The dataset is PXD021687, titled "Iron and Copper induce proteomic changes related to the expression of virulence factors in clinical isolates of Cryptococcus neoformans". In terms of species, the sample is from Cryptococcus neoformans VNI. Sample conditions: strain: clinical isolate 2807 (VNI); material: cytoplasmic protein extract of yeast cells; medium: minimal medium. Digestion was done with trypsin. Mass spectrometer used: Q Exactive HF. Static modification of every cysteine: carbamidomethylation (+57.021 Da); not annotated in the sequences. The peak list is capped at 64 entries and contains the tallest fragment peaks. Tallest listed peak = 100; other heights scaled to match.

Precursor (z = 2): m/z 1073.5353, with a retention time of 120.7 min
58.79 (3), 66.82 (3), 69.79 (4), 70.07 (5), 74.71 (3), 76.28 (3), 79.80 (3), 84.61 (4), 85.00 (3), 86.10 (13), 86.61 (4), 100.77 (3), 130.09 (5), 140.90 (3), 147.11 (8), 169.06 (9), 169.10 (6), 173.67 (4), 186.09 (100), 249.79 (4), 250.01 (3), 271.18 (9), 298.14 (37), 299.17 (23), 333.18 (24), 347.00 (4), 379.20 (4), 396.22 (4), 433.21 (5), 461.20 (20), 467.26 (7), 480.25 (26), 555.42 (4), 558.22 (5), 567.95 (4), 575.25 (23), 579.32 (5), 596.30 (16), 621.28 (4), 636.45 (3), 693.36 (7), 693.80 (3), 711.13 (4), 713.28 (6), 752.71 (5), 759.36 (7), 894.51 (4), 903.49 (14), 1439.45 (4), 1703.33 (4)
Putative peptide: ANIPAEYNPSWPINVFGEK, firm, 99%
PTMs: none; Monoisotopic mass: 2145.0531 Da; Backbone bonds with an ion: 12 of 18; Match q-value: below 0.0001; Organism: Cryptococcus neoformans; Neutral mass: 2145.056 Da; Order taken from the database: A1-N2, N8-W11, P12-I13, G17-E18
Peak identities: 70.07 = imm. P; 86.10 = imm. L/I; 130.09 = y1-NH3+; 147.11 = y1+; 169.06 = b2-NH3+; 169.10 = internal-PA; 186.09 = b2+; 271.18 = a3+; 298.14 = internal-PAE; 299.17 = b3+; 333.18 = y3+; 379.20 = b4-NH3+; 396.22 = b4+; 433.21 = internal-VFGE; 461.20 = internal-PAEY; 467.26 = b5+; 480.25 = y4+; 575.25 = internal-PAEYN; 579.32 = y5+; 596.30 = b6+; 693.36 = y6+; 759.36 = b7+; 903.49 = y8+